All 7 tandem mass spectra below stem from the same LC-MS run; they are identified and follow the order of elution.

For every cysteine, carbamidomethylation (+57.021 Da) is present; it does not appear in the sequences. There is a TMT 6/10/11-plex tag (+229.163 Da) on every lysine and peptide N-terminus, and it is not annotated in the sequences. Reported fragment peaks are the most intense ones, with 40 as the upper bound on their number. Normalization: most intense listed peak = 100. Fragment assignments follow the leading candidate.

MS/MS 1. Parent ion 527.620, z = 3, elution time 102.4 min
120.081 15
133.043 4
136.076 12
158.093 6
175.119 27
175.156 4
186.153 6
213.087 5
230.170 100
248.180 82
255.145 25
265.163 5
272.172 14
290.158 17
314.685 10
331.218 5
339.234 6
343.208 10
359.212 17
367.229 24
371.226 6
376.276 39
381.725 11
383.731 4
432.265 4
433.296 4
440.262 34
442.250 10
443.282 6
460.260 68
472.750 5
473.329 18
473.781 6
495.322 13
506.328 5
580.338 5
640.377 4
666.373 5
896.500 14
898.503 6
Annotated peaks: 175.119: y1 +R; 272.172: y2 +P; 343.208: y3 +A; 440.262: y4 +P; 640.377: y6 +LS; 359.212: b1 +E; 460.260: b2 +T; 158.093: y1-NH3; 255.145: y2-NH3; 442.250: b2-H2O; 331.218: a1; 432.265: a2; 230.170: intact tag
Top candidate: ETPPNGNLSPAPR at M+2
Confidence: 95%
Next best: none

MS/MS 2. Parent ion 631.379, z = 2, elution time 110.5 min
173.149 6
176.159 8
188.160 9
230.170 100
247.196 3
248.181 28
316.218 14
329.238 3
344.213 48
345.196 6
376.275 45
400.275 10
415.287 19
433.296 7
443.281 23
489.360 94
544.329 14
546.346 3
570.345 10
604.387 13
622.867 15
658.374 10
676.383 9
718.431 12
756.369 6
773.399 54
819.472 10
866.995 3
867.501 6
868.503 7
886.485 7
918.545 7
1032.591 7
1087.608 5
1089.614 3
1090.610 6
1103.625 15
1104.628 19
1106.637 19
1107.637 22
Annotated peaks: 376.275: y1 +K; 489.360: y2 +L; 604.387: y3 +N(+0.98); 718.431: y4 +N; 819.472: y5 +T; 918.545: y6 +V; 344.213: b1 +N; 443.281: b2 +V; 544.329: b3 +T; 658.374: b4 +N; 773.399: b5 +N(+0.98); 886.485: b6 +L; 756.369: b5-NH3; 316.218: a1; 415.287: a2; 622.867: prec-NH3^2; 230.170: intact tag
Top candidate: NVTNN(+0.98)LK
Confidence: 99%
Next best: none

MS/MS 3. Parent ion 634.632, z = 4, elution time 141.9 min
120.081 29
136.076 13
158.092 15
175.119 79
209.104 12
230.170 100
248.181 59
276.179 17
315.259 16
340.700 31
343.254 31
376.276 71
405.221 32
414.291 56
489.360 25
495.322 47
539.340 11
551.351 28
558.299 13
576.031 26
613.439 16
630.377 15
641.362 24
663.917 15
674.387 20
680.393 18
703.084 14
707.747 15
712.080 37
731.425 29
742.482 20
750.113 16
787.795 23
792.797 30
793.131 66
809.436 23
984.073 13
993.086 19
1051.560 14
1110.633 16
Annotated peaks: 175.119: y1 +R; 613.439: y5; 742.482: y6 +E; 495.322: y10^3; 576.031: y12^3 +LE; 707.747: y15^3 +HEE; 731.425: y16^3 +A; 343.254: b1 +L; 414.291: b2 +A; 551.351: b3 +H; 276.179: b3^2; 680.393: b4 +E; 340.700: b4^2; 809.436: b5 +E; 405.221: b5^2; 1051.560: b7 +LE; 641.362: b12^3; 674.387: b13^3 +V; 712.080: b14^3 +L; 158.092: y1-NH3; 984.073: y14-NH3^2; 315.259: a1; 209.104: int AH; 230.170: intact tag
Top candidate: LAHEELEVRKEEVLILR at M+1
Confidence: 99%
Next best: none

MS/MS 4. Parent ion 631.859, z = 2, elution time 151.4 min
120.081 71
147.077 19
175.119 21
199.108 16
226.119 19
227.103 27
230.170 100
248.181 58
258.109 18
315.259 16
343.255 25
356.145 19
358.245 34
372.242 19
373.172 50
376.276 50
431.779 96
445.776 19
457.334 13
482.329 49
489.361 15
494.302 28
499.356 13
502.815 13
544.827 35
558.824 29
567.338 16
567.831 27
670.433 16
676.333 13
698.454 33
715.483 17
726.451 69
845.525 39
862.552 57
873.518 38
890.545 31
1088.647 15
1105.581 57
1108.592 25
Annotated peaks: 147.077: y1 +Q; 373.172: y3 +PQ(+0.98); 343.255: b1 +I; 499.356: b2 +R; 372.242: b4^2 +PF; 890.545: b5 +F; 445.776: b5^2; 494.302: b6^2 +P; 558.824: b7^2 +Q(+0.98); 258.109: y2-H2O; 356.145: y3-NH3; 482.329: b2-NH3; 726.451: b4-NH3; 873.518: b5-NH3; 315.259: a1; 862.552: a5; 120.081: F immonium; 230.170: intact tag
Top candidate: IRPFFPQ(+0.98)Q
Confidence: 99%
Next best: none

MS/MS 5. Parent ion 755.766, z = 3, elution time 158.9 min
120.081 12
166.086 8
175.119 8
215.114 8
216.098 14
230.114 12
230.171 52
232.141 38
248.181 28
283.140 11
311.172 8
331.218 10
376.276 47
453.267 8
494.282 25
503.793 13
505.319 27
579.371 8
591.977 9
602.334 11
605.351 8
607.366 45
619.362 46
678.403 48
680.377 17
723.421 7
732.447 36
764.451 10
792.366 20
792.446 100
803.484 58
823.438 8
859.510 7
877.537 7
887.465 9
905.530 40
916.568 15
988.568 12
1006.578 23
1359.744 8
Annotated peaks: 376.276: y1 +K; 505.319: y2 +E; 619.362: y3 +N; 732.447: y4 +L; 803.484: y5 +A; 916.568: y6 +I; 331.218: b1 +T; 494.282: b2 +Y; 607.366: b3 +L; 678.403: b4 +A; 792.446: b5 +N; 905.530: b6 +L; 1006.578: b7 +T; 602.334: y3-NH3; 988.568: b7-H2O; 579.371: a3; 764.451: a5; 877.537: a6; 216.098: int QS; 230.114: int TQ; 230.171: intact tag
Top candidate: TYLANLTQSQIALNEK
Confidence: 99%
Next best: none

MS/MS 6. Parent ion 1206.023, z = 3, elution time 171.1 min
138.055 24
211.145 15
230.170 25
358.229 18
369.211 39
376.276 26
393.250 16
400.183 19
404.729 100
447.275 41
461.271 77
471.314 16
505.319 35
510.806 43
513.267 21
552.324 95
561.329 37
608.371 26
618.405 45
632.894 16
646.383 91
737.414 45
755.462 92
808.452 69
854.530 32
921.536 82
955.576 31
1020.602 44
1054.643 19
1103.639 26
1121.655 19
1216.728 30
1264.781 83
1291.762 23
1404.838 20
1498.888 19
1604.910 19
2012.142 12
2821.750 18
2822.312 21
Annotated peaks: 376.276: y1 +K; 505.319: y2 +E; 618.405: y3 +L; 755.462: y4 +H; 854.530: y5 +V; 955.576: y6 +T; 1054.643: y7 +V; 1264.781: y9 +PL; 632.894: y9^2; 1498.888: y11 +SF; 358.229: b1 +Q; 471.314: b2 +L; 608.371: b3 +H; 737.414: b4 +E; 369.211: b4^2; 808.452: b5 +A; 404.729: b5^2; 921.536: b6 +I; 461.271: b6^2; 1020.602: b7 +V; 510.806: b7^2; 1121.655: b8 +T; 561.329: b8^2; 1291.762: b10 +LG; 646.383: b10^2; 1404.838: b11 +L; 1604.910: b13 +AE; 1103.639: b8-H2O; 552.324: b8-H2O^2; 1216.728: b9-H2O; 211.145: int PL; 400.183: int PSTN; 513.267: int PSTNI; 230.170: intact tag
Top candidate: QLHEAIVTLGLAEPSTNISFPLVTVHLEK at M+1
Confidence: 90%
Next best: QLHEAIVTLGLAEPSTN(+0.98)ISFPLVTVHLEK (5%)
Either deamidation, or the instrument picked a heavier isotope.

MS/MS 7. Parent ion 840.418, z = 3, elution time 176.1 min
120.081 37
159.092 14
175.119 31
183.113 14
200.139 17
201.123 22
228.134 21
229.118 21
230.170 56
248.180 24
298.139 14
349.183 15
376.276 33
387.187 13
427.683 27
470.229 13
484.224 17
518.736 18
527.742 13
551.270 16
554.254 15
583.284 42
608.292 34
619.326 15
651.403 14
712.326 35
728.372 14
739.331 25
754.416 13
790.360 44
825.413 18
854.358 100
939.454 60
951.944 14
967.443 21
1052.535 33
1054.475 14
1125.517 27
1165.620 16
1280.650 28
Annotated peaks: 175.119: y1 +R; 349.183: y3 +SS; 583.284: y5 +SF; 712.326: y6 +E; 825.413: y7 +I; 939.454: y8 +N; 470.229: y8^2; 1052.535: y9 +I; 1165.620: y10 +L; 1280.650: y11 +D; 551.270: b3 +SSM(+15.99); 608.292: b4 +G; 739.331: b5 +M; 854.358: b6 +D; 967.443: b7 +I; 1054.475: b8 +S; 1125.517: b9 +A; 790.360: b6-CH4SO; 183.113: int IS-H2O; 200.139: int IN-CO; 201.123: int IS; 228.134: int IN; 229.118: int DI; 387.187: int DISA; 120.081: F immonium; 230.170: intact tag
Top candidate: SSM(+15.99)GMDISAIDLINIESFSSR at M+1
Confidence: 99%
Next best: none

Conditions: This one is from Homo sapiens. The sample: material: lung tissue; clinical group: never-smoker lung adenocarcinoma without EGFR or ALK alteration; extract: tryptic peptides, high-pH reversed-phase fraction, global proteome; fraction: 18. The proteins had been digested by trypsin. Fragmentation was carried out by HCD, with Q Exactive as the instrument.